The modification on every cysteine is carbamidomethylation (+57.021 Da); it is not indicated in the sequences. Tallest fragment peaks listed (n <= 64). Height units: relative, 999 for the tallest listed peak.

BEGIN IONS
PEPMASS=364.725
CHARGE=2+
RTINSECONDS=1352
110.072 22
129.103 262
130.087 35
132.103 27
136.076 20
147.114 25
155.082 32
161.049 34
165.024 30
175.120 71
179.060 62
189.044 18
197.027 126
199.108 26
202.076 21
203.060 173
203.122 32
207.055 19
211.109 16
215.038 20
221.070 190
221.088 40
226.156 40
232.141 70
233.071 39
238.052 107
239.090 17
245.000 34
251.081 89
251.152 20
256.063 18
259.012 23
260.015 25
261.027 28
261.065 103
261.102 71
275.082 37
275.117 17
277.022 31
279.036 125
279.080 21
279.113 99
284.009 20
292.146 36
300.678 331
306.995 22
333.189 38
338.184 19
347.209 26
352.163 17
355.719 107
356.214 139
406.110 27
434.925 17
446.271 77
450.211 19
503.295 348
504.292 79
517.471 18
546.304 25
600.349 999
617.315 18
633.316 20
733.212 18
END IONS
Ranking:
* KPGLTGR | 0.99
Modified residues: none
Explained intensity: 48%
Measured neutral mass: 727.435 Da
Order taken from the database: none
Fragment matches: y1 at 175.120, y2 at 232.141, y3 at 333.189, y4 at 446.271, y5 at 503.295, y6 at 600.349, y6^2+ at 300.678, b2 at 226.156, prec-18^2+ at 355.719, prec-17^2+ at 356.214, internal PG at 155.082

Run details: Sample source (organism): Homo sapiens. Cleavage enzyme: trypsin. Fragmentation used: HCD.